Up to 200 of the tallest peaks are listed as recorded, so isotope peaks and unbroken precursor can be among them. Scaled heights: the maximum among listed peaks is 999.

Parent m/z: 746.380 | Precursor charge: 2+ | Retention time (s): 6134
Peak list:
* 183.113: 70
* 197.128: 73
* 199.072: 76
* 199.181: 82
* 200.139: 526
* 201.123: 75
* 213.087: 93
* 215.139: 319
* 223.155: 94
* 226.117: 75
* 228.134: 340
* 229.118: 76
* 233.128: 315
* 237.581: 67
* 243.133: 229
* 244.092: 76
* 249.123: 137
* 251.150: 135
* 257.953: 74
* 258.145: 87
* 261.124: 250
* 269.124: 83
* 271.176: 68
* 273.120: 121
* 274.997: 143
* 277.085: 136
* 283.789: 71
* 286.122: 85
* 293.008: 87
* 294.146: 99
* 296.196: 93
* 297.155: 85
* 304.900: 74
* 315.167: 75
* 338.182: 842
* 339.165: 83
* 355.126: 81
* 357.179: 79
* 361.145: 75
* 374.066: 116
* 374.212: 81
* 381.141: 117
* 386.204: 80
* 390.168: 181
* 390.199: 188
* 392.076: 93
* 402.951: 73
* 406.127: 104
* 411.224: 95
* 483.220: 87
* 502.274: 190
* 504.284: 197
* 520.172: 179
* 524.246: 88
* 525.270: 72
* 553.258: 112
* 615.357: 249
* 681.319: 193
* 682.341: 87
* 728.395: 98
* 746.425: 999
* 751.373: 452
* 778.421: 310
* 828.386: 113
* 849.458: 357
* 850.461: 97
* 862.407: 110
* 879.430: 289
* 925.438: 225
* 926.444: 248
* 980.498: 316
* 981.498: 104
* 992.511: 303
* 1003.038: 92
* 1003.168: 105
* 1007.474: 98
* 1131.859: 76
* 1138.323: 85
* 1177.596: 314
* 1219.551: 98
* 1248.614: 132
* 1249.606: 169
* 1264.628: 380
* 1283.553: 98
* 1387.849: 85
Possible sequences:
- NLSGQLQGAVADYR (confident)
Formula: C63H102N20O22; Share of listed intensity explained: 30%; Backbone bonds with an ion: 7 of 13; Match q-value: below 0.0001; Source protein: TPR domain protein (CT2075, Q8KAT0); Position in protein: 157-170; Organism: Chlorobaculum tepidum; Measured neutral mass: 1490.745 Da
Assignments:
a2	200.139
b2	228.134
int(LSG)	258.145
int(SGQ)	273.120
b3-H2O	297.155
b3	315.167
y2	338.182
int(AVAD)	357.179
int(LSGQ)	386.204
b5-NH3	483.220
y4	524.246
y7	751.373
y8-NH3	862.407
y8	879.430
y9	992.511
y11	1177.596
y12	1264.628

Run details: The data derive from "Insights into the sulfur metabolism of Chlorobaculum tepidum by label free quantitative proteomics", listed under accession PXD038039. Sample organism: Chlorobaculum tepidum TLS. Experimental condition: material: whole cell lysate; time: 40 hours post incubation. The proteins underwent trypsin digestion. Fragment ions were generated by HCD.